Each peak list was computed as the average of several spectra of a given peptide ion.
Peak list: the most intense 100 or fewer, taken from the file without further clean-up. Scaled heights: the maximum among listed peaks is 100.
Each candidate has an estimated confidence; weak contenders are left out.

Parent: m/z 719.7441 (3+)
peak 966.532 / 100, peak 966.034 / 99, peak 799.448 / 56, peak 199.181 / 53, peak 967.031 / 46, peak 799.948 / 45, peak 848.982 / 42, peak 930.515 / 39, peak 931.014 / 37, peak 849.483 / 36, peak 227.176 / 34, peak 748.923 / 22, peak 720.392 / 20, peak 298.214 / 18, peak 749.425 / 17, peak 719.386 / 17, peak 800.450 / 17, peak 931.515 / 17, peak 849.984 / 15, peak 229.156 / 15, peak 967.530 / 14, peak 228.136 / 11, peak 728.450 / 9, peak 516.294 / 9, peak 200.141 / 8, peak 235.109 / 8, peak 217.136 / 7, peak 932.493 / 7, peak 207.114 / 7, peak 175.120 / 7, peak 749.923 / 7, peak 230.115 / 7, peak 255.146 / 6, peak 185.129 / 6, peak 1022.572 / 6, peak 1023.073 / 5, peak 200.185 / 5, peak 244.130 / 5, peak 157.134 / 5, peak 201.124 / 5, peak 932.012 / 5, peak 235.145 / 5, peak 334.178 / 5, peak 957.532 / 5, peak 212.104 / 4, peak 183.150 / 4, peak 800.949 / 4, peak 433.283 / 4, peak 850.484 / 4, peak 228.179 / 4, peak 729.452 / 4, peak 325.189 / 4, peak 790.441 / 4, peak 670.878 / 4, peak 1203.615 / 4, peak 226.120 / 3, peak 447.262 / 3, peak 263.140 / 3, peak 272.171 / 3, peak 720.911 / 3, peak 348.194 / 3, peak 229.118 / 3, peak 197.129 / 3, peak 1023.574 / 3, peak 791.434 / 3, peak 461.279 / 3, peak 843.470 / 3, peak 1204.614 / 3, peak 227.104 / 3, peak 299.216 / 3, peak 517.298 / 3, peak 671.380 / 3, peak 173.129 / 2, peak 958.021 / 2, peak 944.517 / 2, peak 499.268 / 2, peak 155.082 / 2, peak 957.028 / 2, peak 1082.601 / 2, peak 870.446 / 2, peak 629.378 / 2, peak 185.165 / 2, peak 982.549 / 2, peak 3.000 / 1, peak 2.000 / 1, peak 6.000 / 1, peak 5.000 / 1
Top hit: LIAYVTGVQNVRDVIPFPR, probability 0.99
Chemical formula: C100H161N27O26; Calculated monoisotopic mass: 2156.2106 Da; Source protein: Asparagine--tRNA ligase (asnS, P0A8M0); Position in protein: 441-459
Ion assignments: y17++ isotope at 966.532, y17++ at 966.034, y14++ at 799.448, a2+ at 199.181, y17++ 2nd isotope at 967.031, y14++ isotope at 799.948, y15++ at 848.982, y16++ at 930.515, y16++ isotope at 931.014, y15++ isotope at 849.483, b2+ at 227.176, y13++ at 748.923, b3+ at 298.214, y13++ isotope at 749.425, y14++ 2nd isotope at 800.450, y16++ 2nd isotope at 931.515, y15++ 2nd isotope at 849.984, y17++ 3rd isotope at 967.530, internal VQ at 228.136, y6+ at 728.450, y4+ at 516.294, internal VQ-CO at 200.141, internal AY at 235.109, internal AY-CO at 207.114, y1+ at 175.120, y13++ 2nd isotope at 749.923, y2-NH3+ at 255.146, internal IA at 185.129, y18++ at 1022.572, y18++ isotope at 1023.073, a2+ isotope at 200.185, internal IA-CO at 157.134, internal VT at 201.124, y16++ 3rd isotope at 932.012, internal YV-CO at 235.145, internal AYV at 334.178, y17-H2O++ isotope at 957.532, y14++ 3rd isotope at 800.949, a4+ at 433.283, y15++ 3rd isotope at 850.484, b2+ isotope at 228.179, y6+ isotope at 729.452, y14-H2O++ at 790.441, y11++ at 670.878, internal IAYV at 447.262, internal YV at 263.140, y2+ at 272.171, internal IAY at 348.194, y18++ 2nd isotope at 1023.574, b4+ at 461.279, y7+ at 843.470, b3+ isotope at 299.216, y4+ isotope at 517.298, y11++ isotope at 671.380, internal VT-CO at 173.129, y17-H2O++ 2nd isotope at 958.021, y4-NH3+ at 499.268, y17-H2O++ at 957.028, y5+ at 629.378, y8-NH3+ at 982.549

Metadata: The material is from Escherichia coli. MS2 fragmentation method: HCD.